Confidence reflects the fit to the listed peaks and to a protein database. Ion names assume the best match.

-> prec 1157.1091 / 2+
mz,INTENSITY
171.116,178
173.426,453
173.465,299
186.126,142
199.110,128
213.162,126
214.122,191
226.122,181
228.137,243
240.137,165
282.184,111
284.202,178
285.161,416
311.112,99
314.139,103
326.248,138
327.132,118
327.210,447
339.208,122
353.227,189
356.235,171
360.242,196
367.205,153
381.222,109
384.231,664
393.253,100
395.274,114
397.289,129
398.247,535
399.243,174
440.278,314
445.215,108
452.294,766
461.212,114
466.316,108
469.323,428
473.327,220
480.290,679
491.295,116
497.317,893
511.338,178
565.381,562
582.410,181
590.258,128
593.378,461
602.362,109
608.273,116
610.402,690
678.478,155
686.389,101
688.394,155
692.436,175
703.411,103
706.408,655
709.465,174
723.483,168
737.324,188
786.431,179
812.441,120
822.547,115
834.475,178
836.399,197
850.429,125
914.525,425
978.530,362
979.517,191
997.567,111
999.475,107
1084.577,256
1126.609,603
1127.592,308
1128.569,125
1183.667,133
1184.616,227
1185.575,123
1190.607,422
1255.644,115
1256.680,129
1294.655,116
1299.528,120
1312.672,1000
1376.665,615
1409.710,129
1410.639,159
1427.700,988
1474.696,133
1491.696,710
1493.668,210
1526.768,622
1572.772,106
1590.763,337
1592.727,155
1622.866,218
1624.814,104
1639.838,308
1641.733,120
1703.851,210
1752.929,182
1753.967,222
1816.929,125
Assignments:
* 1312.672 = y12-CH4SO
* 1427.700 = y13-CH4SO
* 497.317 = b5
* 1491.696 = y13
* 610.402 = b6
* 480.290 = b5-NH3
* 384.231 = int. GLNV
* 1526.768 = y14-CH4SO
* 1376.665 = y12
* 1126.609 = y10-CH4SO
* 398.247 = b4
* 593.378 = b6-NH3
* 327.210 = int. LNV
* 469.323 = a5
* 1190.607 = y10
* 285.161 = int. GLN
* 978.530 = y8
* 1590.763 = y14
* 473.327 = y4
* 1703.851 = y15
* 360.242 = y3
* 1752.929 = y16-CH4SO
* 582.410 = a6
* 284.202 = b3
* 171.116 = b2
* 723.483 = b7
* 326.248 = int. VLL
* 1474.696 = y13-NH3
* 1816.929 = y16
* 1255.644 = y11-CH4SO
* 822.547 = b8
* 602.362 = y5
* 381.222 = b4-NH3
* 1572.772 = y14-H2O
* 703.411 = y6
* 686.389 = y6-NH3
Likeliest peptide: LGLNVLLVN[Deamidated]GEPDQM[Oxidation]TEIGRK - high, 98%
Modified residues: deamidation on N9 and oxidation on M15 | Theoretical neutral mass: 2312.2046 Da | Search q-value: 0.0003 | Protein match: N-acetyl sugar amidotransferase (HMPREF0397_1941, D5RFF6) | Location: 83-103 | Precursor neutral mass: 2312.204 Da

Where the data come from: In terms of species, the sample is from Fusobacterium nucleatum subsp. nucleatum ATCC 23726. Conditions of this sample: strain: ATCC 23726. Protease used: trypsin. Mass spectrometer Orbitrap Fusion, fragmentation HCD.